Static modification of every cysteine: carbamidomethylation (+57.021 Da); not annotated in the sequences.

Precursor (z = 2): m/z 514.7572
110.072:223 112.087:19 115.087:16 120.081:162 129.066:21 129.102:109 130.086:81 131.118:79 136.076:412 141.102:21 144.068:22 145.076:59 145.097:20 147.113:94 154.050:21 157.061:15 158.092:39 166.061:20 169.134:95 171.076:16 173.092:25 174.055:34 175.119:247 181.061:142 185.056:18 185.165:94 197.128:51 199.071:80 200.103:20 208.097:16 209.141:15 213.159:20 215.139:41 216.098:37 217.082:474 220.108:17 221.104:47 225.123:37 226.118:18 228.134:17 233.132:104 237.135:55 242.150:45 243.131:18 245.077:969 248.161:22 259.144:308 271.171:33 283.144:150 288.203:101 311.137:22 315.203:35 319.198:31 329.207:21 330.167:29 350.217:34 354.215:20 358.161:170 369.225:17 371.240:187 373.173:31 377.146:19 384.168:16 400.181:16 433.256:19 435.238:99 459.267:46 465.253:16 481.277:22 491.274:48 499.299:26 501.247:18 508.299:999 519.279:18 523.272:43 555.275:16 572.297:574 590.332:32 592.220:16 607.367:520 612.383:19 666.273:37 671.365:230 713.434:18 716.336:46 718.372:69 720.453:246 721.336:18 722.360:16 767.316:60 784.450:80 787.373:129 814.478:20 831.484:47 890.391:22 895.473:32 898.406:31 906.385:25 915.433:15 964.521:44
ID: DELVHM[+15.9949]LR
How sure: strong, 90%
PTMs: oxidation on M6 | Calculated monoisotopic mass: 1027.5121 Da | Intensity explained: 58% | Cleavages seen: 6 of 7 | Precursor neutral mass: 1027.500 Da
Marked peaks: y1 175.119; y2 288.203; y3 435.238; y4 572.297; y5 671.365; y6 784.450; b2 245.077; b3 358.161; y1-17 158.092; y3-64 371.240; y4-64 508.299; y4-17 555.275; y5-64 607.367; y6-64 720.453; a2 217.082; a3 330.167; internal-LVH 350.217; internal-VHM[+15.9949] 384.168; imm(H) 110.072; imm(R-17) 112.087

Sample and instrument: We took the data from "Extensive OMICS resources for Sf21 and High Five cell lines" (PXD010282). Species listed for the study: Spodoptera frugiperda and Trichoplusia ni. Experimental condition: strain: Sf21; material: cells; extract: tryptic peptides, high pH reversed-phase prefractionated; method: MaxQuant Andromeda peak list, HCD FTMS. Digest: trypsin. Note that fragments of known charge are reported as if singly charged.